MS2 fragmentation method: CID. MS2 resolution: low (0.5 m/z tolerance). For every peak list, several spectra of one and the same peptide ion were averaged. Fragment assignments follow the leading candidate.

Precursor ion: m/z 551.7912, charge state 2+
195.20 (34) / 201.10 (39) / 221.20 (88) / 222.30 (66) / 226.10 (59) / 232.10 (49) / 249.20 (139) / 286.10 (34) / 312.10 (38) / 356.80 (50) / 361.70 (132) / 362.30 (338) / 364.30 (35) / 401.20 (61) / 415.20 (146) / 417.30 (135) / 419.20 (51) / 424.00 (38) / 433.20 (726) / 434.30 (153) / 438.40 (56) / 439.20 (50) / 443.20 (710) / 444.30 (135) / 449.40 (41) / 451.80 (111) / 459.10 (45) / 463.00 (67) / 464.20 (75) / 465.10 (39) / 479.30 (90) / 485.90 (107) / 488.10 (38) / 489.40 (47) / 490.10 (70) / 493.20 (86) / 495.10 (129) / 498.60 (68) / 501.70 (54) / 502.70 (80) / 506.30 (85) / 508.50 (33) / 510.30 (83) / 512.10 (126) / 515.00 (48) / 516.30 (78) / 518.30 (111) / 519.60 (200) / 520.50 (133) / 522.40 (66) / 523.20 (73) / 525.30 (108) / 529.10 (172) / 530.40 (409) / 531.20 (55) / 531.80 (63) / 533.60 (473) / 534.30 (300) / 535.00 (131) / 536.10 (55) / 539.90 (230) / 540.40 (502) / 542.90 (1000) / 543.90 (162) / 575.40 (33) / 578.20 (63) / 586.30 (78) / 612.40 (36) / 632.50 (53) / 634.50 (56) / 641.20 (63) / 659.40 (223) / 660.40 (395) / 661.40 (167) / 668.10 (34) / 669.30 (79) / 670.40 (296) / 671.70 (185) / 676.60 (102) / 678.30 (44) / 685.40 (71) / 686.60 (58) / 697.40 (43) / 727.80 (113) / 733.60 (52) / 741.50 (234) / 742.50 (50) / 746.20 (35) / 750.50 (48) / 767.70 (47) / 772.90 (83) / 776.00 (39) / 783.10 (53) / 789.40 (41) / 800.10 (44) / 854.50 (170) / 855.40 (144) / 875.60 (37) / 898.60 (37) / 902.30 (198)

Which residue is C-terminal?
Arginine, symbol R.

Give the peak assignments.
232.10 y2
443.20 y4
670.40 y6
741.50 y7
854.50 y8
249.20 b2
362.30 b3
433.20 b4
660.40 b6
415.20 b4-H2O
221.20 a2
542.90 prec-H2O++
434.30 b4 isotope
444.30 y4 isotope
661.40 b6 isotope
742.50 y7 isotope

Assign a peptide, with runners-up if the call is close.
E[-18.0106]HLALNPNGR
P(correct): 98%
Close rivals: none in contention

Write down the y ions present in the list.
y2, y4, y6, y7 and y8.

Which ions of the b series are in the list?
b2, b3, b4 and b6.

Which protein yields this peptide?
Glutathione S-transferase 2 (gst2, O59827), residues 45 to 54; the same sequence is also encoded elsewhere (other genes: 1).